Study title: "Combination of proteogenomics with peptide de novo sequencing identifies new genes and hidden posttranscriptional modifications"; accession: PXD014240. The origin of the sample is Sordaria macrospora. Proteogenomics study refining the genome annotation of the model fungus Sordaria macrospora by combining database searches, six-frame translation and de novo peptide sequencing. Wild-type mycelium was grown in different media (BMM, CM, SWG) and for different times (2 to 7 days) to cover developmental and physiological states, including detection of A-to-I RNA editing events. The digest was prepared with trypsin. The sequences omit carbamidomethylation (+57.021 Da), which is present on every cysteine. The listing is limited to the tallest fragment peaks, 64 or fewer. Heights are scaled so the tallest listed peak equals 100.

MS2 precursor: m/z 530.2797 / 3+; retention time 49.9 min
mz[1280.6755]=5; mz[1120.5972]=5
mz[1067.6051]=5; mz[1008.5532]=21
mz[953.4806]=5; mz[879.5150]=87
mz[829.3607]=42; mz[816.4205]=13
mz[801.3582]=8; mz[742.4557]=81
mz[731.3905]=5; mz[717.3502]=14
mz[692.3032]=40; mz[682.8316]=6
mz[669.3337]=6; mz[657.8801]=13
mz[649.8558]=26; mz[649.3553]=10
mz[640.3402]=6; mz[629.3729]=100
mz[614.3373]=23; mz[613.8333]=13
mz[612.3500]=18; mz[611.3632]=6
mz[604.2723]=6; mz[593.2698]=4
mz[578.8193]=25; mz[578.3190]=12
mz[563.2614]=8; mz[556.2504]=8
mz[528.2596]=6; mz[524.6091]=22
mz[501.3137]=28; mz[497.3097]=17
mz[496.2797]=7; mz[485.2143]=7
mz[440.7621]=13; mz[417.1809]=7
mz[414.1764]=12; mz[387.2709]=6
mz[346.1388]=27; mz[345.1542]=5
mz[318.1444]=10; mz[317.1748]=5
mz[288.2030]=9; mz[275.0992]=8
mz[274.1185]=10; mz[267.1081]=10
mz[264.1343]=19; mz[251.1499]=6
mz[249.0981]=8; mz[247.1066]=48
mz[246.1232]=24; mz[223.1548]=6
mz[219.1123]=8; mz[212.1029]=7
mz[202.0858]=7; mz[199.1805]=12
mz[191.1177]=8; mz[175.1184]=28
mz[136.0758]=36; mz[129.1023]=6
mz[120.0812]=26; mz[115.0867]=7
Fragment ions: 175.1184 y1; 288.2030 y2; 387.2709 y3; 501.3137 y4; 629.3729 y5; 742.4557 y6; 879.5150 y7; 1008.5532 y8; 578.3190 y9^2; 613.8333 y10^2; 649.3553 y11^2; 612.3500 y5-NH3; 1280.6755 y11-NH3; 274.1185 b2-H2O; 275.0992 b2-NH3; 345.1542 b3-H2O; 346.1388 b3-NH3; 417.1809 b4-NH3; 563.2614 b5-H2O; 692.3032 b6-H2O; 829.3607 b7-H2O; 593.2698 b10-NH3^2; 264.1343 a2; 191.1177 internal AF-CO; 219.1123 internal AF; 223.1548 internal HI-CO; 249.0981 internal EH-H2O; 251.1499 internal HI; 267.1081 internal EH; 414.1764 internal FEH; 485.2143 internal AFEH; 120.0812 imm(F); 136.0758 imm(Y)
Plausible peptides:
1) QYAAFEHIQNVLR [firm]
Modified residues: none
Theoretical neutral mass: 1587.8158 Da
Error: +0.9 ppm
Matched intensity: 66%
Bonds covered: 11 of 12
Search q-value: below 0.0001
Protein match: Dynein heavy chain, cytoplasmic (SMACR_00761, A0A8S9A2I0)
Location: 1421-1433
Organism: Sordaria macrospora
Precursor neutral mass: 1587.817 Da